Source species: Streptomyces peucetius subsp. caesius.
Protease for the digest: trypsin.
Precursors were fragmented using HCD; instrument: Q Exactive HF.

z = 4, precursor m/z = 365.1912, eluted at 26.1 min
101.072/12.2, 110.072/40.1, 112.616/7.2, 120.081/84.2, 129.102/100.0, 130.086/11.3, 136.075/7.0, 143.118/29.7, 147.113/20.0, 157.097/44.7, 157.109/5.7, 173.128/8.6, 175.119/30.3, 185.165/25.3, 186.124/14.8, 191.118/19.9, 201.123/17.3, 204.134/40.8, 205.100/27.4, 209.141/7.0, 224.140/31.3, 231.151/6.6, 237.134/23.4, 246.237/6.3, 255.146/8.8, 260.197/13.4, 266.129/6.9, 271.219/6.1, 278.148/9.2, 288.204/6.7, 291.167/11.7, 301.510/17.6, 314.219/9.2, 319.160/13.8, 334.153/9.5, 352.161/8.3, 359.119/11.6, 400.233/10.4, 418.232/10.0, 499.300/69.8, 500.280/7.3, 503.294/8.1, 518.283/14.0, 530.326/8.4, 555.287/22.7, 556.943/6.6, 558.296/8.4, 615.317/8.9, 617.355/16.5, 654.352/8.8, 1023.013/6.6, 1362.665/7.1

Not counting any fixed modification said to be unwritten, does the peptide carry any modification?
Negative.

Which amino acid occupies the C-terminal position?
That is lysine (K).

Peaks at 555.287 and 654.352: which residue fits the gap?
The distance between the peaks is 99.065, which fits the residue mass of valine (V), 99.068.

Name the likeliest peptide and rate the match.
AFKDENVVHVDGK
Match confidence: very strong

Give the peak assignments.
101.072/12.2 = unassigned, 110.072/40.1 = immonium H, 112.616/7.2 = unassigned, 120.081/84.2 = immonium F, 129.102/100.0 = y1-H2O+, 130.086/11.3 = y1-NH3+, 136.075/7.0 = unassigned, 143.118/29.7 = unassigned, 147.113/20.0 = y1+, 157.097/44.7 = unassigned, 157.109/5.7 = unassigned, 173.128/8.6 = unassigned, 175.119/30.3 = unassigned, 185.165/25.3 = unassigned, 186.124/14.8 = y2-H2O+, 191.118/19.9 = a2+, 201.123/17.3 = unassigned, 204.134/40.8 = y2+, 205.100/27.4 = unassigned, 209.141/7.0 = unassigned, 224.140/31.3 = unassigned, 231.151/6.6 = unassigned, 237.134/23.4 = unassigned, 246.237/6.3 = unassigned, 255.146/8.8 = unassigned, 260.197/13.4 = unassigned, 266.129/6.9 = unassigned, 271.219/6.1 = unassigned, 278.148/9.2 = y5++, 288.204/6.7 = unassigned, 291.167/11.7 = unassigned, 301.510/17.6 = unassigned, 314.219/9.2 = unassigned, 319.160/13.8 = y3+, 334.153/9.5 = unassigned, 352.161/8.3 = int. HVD, 359.119/11.6 = int. DEN, 400.233/10.4 = unassigned, 418.232/10.0 = y4+, 499.300/69.8 = unassigned, 500.280/7.3 = unassigned, 503.294/8.1 = unassigned, 518.283/14.0 = unassigned, 530.326/8.4 = unassigned, 555.287/22.7 = y5+, 556.943/6.6 = unassigned, 558.296/8.4 = unassigned, 615.317/8.9 = unassigned, 617.355/16.5 = unassigned, 654.352/8.8 = y6+, 1023.013/6.6 = unassigned, 1362.665/7.1 = unassigned